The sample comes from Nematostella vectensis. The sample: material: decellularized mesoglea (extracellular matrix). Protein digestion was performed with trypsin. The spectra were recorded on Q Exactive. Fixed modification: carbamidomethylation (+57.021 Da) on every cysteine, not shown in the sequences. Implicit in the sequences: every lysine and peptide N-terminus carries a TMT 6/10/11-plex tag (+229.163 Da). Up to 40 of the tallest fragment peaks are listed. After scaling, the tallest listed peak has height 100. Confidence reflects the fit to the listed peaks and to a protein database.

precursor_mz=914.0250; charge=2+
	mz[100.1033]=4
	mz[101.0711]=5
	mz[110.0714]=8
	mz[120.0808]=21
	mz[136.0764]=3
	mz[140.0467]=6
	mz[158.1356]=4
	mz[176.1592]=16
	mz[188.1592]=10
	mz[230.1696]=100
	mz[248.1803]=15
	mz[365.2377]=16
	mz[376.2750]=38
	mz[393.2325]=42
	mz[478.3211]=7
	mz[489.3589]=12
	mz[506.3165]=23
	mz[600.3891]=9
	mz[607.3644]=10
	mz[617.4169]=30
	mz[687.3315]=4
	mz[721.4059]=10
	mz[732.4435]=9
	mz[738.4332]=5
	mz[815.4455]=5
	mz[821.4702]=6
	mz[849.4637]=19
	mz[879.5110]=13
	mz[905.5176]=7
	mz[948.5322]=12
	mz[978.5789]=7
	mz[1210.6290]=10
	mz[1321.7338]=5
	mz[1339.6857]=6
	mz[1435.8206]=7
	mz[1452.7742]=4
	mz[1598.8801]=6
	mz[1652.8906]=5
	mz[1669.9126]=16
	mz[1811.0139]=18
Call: YLTNQVFDQLK, 99%
Molecular formula: C79[13C]8H137N17[15N]2O23 | Precursor error: +0.6 ppm | Share of listed intensity explained: 75% | Backbone bonds with an ion: 10 of 10 | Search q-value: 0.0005 | Observed mass: 1826.035 Da | Order not fixed by the main ion series: none
Peak assignments: 101.0711 is imm. Q, 120.0808 is imm. F, 136.0764 is imm. Y, 230.1696 is intact tag, 365.2377 is a1+, 376.2750 is y1+, 393.2325 is b1+, 478.3211 is a2+, 489.3589 is y2+, 506.3165 is b2+, 600.3891 is y3-NH3+, 607.3644 is b3+, 617.4169 is y3+, 721.4059 is b4+, 732.4435 is y4+, 821.4702 is a5+, 849.4637 is b5+, 879.5110 is y5+, 905.5176 is precursor-NH3++, 948.5322 is b6+, 978.5789 is y6+, 1210.6290 is b8+, 1321.7338 is y9+